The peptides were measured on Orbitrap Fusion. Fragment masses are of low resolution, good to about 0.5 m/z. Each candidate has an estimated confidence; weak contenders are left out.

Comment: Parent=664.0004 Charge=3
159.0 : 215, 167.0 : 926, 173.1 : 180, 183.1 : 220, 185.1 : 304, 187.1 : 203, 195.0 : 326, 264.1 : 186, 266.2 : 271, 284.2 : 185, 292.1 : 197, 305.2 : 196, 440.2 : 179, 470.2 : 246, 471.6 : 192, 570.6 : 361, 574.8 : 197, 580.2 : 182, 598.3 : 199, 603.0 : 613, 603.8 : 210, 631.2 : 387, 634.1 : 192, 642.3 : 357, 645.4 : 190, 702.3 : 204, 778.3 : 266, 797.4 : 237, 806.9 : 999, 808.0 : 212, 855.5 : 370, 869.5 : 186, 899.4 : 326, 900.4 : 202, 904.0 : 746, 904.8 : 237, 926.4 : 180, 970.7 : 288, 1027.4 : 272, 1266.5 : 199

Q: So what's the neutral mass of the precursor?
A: (m/z − 1.00728) × 3 = 1988.979 Da.

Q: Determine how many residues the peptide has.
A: 17 residues in total.

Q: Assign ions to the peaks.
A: [(284.2, "y2 +EK[+8.0142]"), (470.2, "y4 +SV"), (642.3, "y6 +GD"), (778.3, "y7 +K[+8.0142]"), (440.2, "y8²⁺ +T"), (1266.5, "y11 +EEE"), (634.1, "y11²⁺"), (702.3, "y12²⁺ +K[+8.0142]"), (806.9, "y14²⁺ +PI"), (855.5, "y15²⁺ +P"), (570.6, "y15³⁺"), (266.2, "y2-H2O"), (183.1, "b2-H3PO4"), (869.5, "b16-H3PO4²⁺"), (580.2, "b16-H3PO4³⁺"), (598.3, "b10-NH3²⁺ or b10-H2O²⁺"), (631.2, "precursor-H3PO4³⁺")]

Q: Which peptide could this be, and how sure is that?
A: IS[+79.9663]PPIK[+8.0142]EEETK[+8.0142]GDSVEK[+8.0142] (confidence 99%)

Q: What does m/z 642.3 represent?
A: mz=642.3; ion=y6; description=the last 6 residues (GDSVEK), charge 1+

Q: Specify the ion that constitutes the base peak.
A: mz=806.9; ion=y14²⁺; description=the last 14 residues (PIKEEETKGDSVEK), charge 2+

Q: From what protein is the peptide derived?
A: Zinc finger CCCH domain-containing protein 14 (ZC3H14, Q6PJT7), residues 408 to 424.